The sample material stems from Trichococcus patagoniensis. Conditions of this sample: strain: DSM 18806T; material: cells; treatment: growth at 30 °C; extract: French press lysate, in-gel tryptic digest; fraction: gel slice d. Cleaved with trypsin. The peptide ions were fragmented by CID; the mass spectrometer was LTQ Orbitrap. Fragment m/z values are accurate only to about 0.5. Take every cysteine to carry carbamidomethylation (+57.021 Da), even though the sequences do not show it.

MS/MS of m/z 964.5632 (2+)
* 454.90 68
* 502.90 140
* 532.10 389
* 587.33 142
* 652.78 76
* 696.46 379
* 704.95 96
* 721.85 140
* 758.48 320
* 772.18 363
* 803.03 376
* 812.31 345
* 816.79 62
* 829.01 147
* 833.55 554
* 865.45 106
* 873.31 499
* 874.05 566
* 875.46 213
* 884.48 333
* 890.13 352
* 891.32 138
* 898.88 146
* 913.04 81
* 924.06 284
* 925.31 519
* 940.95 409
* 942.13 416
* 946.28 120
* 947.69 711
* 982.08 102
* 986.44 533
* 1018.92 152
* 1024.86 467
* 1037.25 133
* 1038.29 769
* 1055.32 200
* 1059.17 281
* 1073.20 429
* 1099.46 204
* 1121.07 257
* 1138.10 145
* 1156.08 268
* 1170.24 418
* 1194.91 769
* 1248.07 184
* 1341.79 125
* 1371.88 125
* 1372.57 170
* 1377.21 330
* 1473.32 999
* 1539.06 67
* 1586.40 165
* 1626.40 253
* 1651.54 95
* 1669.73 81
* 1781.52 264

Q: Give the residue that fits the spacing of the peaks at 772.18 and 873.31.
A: The peaks are 101.13 apart, matching threonine (T) with residue mass 101.05.

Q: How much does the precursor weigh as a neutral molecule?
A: With 1.00728 as the proton mass, (m/z − 1.00728) × 2 = 1927.112 Da.

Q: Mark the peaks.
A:
454.90	b4
587.33	y5
772.18	y7
812.31	b8-NH3
829.01	b8
873.31	y8
898.88	y17-H2O^2
942.13	b9
986.44	y9
1037.25	b10-H2O
1055.32	b10
1099.46	y10
1372.57	y13

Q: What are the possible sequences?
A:
1) LNNLTSDAILTGQTLLLK (prob. 99%)

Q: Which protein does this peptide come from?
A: Peptidoglycan hydrolase (C8U37_109147, A0A2T5IKN3), residues 681 to 698.

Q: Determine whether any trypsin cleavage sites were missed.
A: The peptide contains none.

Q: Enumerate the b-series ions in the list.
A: b4, b8, b9 and b10.